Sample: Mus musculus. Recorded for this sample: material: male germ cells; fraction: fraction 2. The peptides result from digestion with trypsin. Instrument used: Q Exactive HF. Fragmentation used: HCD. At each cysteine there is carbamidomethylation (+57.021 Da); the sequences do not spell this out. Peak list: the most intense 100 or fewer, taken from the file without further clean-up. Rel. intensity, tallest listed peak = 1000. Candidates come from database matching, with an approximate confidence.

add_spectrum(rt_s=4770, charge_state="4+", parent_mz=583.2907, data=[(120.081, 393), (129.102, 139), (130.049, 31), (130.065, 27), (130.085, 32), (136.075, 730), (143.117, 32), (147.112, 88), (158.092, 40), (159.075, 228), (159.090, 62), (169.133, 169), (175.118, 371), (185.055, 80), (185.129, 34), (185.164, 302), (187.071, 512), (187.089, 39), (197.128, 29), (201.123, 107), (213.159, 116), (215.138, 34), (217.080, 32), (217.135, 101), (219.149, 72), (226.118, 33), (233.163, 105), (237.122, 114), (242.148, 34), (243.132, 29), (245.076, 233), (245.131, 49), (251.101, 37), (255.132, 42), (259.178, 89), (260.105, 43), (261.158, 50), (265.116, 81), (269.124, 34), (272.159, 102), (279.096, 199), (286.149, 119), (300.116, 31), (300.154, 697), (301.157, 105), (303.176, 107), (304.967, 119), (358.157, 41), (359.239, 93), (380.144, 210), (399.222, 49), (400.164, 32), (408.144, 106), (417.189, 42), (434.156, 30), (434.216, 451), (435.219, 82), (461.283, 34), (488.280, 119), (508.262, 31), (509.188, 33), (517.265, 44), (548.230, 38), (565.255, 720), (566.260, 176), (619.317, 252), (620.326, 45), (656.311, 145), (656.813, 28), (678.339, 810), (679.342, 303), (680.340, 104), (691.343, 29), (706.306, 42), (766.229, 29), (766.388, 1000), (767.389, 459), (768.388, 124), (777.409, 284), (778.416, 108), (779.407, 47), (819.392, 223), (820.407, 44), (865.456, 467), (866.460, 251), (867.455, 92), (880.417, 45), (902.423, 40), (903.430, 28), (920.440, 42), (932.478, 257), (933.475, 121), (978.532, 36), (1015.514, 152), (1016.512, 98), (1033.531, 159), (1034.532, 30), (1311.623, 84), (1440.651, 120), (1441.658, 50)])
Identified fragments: 175.118 [y1], 303.176 [y2], 434.216 [y3], 565.255 [y4], 678.339 [y5], 777.409 [y6], 461.283 [b4], 819.392 [b7], 932.478 [b8], 1033.531 [b9], 517.265 [b9^2], 1311.623 [b11], 656.311 [b11^2], 1440.651 [b12], 158.092 [y1-17], 286.149 [y2-17], 417.189 [y3-17], 548.230 [y4-17], 1015.514 [b9-18], 508.262 [b9-18^2], 358.157 [int. EDI], 380.144 [int. TYD], 509.188 [int. TYDE], 706.306 [int. PIHNED], 136.075 [imm Y], 435.219 [y3 M+1], 566.260 [y4 M+1], 656.813 [b11^2 M+1], 679.342 [y5 M+1], 680.340 [y5 M+2], 778.416 [y6 M+1], 933.475 [b8 M+1], 1016.512 [b9-18 M+1], 1034.532 [b9 M+1], 1441.658 [b12 M+1]
Likeliest peptide: IPIHNEDITYDELVLMMQR, 0.99
Modified residues: none
Chemical formula: C102H164N26O32S2
Monoisotopic mass: 2329.1446 Da
Explained intensity: 43%
Source protein: TFG protein (Tfg, Q9Z1A1)
Residues: 24-42
Protein's organism: Mus musculus
Precursor neutral mass: 2329.134 Da
Order not shown by the fragments: I1-H4, N5-D7, Y10-D11
Probably co-isolated: DALVFMELAR, charge 2, m/z 582.80; its peaks: 187.071 [b2], 300.154 [b3], 359.239 [y3], 399.222 [b4], 488.280 [y4], 619.317 [y5], 766.388 [y6], 865.456 [y7], 978.532 [y8]